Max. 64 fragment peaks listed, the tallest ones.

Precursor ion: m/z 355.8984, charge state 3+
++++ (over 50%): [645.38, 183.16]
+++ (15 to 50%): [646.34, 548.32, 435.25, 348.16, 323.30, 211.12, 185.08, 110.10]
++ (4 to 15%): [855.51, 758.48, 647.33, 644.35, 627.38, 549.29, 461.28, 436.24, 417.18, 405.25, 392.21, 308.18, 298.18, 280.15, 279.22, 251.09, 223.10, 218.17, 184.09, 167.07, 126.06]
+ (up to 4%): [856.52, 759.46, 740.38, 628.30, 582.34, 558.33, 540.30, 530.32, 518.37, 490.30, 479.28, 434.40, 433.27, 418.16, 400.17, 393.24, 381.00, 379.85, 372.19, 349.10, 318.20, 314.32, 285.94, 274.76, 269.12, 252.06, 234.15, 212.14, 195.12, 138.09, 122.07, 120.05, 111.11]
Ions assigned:
110.10	immonium H
167.07	y1-18
183.16	a2
185.08	y1
211.12	b2
218.17	y3^2
274.76	y4^2
298.18	y2
308.18	b3
323.30	y5^2
379.85	y6^2
417.18	y3-18
418.16	y3-18 13C
435.25	y3
436.24	y3 13C
548.32	y4
549.29	y4 13C
645.38	y5
646.34	y5 13C
758.48	y6
759.46	y6 13C
855.51	y7
856.52	y7 13C
Candidate sequences: {"LPPLPLHIR[Label:13C(6)15N(4)]": 0.99}
Explained intensity: 74% | Bonds covered: 7 of 8 | Protein: Phosphatase and actin regulator 4 (PHACTR4, Q8IZ21) | Residues: 412-420 | Protein's organism: Homo sapiens | Observed mass: 1064.673 Da | Residues the ladder does not order: L1-P2

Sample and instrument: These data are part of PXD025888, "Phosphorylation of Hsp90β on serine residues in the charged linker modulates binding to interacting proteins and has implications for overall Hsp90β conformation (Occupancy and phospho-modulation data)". The sample was taken from Homo sapiens. The mass spectrometer was Orbitrap Fusion. Fragment masses are of low resolution, good to about 0.5 m/z.